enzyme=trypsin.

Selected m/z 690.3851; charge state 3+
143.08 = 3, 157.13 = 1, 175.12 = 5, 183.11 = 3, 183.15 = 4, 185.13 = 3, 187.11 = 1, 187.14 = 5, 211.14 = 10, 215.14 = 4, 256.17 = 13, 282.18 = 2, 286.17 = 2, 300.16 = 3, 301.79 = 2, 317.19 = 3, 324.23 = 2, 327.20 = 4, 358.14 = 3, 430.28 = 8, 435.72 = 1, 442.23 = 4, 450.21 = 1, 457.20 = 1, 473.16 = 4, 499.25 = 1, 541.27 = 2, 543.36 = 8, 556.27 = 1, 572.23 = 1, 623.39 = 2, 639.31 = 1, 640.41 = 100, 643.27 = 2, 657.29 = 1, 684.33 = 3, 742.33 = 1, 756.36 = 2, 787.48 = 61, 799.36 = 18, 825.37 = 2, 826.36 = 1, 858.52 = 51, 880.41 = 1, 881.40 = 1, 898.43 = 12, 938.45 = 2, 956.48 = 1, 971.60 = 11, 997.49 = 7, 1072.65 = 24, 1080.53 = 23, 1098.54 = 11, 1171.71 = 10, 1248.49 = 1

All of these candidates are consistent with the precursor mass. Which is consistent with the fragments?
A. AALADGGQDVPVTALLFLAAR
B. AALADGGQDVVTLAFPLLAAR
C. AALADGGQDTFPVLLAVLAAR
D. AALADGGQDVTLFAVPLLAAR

Final answer: B, AALADGGQDVVTLAFPLLAAR.

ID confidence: high, 99%
Peaks accounted for: {"b2": 143.08, "internal-AL-CO": 157.13, "y1": 175.12, "internal-PL-CO": 183.15, "internal-AL": 185.13, "internal-TL-CO": 187.14, "internal-PL": 211.14, "internal-TL": 215.14, "b3": 256.17, "internal-TLA": 286.17, "y3": 317.19, "internal-PLL": 324.23, "b4": 327.20, "internal-DGGQ": 358.14, "y4": 430.28, "b5": 442.23, "b6": 499.25, "y5": 543.36, "b7": 556.27, "y6-NH3": 623.39, "y6": 640.41, "b8": 684.33, "y7": 787.48, "b9": 799.36, "y8": 858.52, "b10-H2O": 880.41, "b10-NH3": 881.40, "b10": 898.43, "y9": 971.60, "b11": 997.49, "y10": 1072.65, "b12-H2O": 1080.53, "b12": 1098.54, "y11": 1171.71}